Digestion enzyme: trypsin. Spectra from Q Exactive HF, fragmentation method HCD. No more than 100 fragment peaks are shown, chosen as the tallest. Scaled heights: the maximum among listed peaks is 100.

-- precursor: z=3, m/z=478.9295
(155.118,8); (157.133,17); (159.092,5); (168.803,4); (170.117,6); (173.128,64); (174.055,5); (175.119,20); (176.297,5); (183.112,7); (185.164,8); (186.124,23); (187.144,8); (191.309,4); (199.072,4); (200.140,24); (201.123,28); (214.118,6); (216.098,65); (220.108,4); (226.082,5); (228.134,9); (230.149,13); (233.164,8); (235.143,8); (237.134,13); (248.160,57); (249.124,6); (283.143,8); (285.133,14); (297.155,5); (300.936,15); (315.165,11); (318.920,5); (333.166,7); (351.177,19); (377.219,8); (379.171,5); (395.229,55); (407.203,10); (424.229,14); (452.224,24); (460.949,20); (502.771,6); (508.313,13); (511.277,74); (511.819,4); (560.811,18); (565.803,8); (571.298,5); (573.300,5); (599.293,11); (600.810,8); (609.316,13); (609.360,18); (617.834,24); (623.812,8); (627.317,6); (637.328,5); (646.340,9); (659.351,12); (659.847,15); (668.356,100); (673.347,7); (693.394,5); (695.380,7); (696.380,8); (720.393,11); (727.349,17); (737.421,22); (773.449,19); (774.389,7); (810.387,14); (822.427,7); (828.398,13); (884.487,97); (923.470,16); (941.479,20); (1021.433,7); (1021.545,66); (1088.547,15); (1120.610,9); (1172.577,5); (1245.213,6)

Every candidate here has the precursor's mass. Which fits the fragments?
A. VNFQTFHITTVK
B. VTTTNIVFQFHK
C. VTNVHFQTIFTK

Answer: C, VTNVHFQTIFTK. Counting the matched b and y ions gives 3 for A, 3 for B and 14 for C.

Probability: 0.99
Annotated peaks: y2+ +TK = 248.160, y3+ +F = 395.229, y4+ +I = 508.313, y5+ +T = 609.360, y6+ +Q = 737.421, y7+ +F = 884.487, y8+ +H = 1021.545, y8++ = 511.277, y9+ +V = 1120.610, y9++ = 560.811, y10++ +N = 617.834, y11++ +T = 668.356, b2+ +VT = 201.123, b3+ +N = 315.165, y2-H2O+ = 230.149, y3-H2O+ = 377.219, y6-NH3+ = 720.393, y10-NH3++ = 609.316, y11-H2O++ = 659.351, y11-NH3++ = 659.847, b2-H2O+ = 183.112, b3-H2O+ = 297.155, a2+ = 173.128, internal-NV-CO = 186.124, internal-NV = 214.118, internal-TN = 216.098, internal-VH = 237.134, internal-FT = 249.124, internal-HF = 285.133, internal-NVH = 351.177, internal-TNVH = 452.224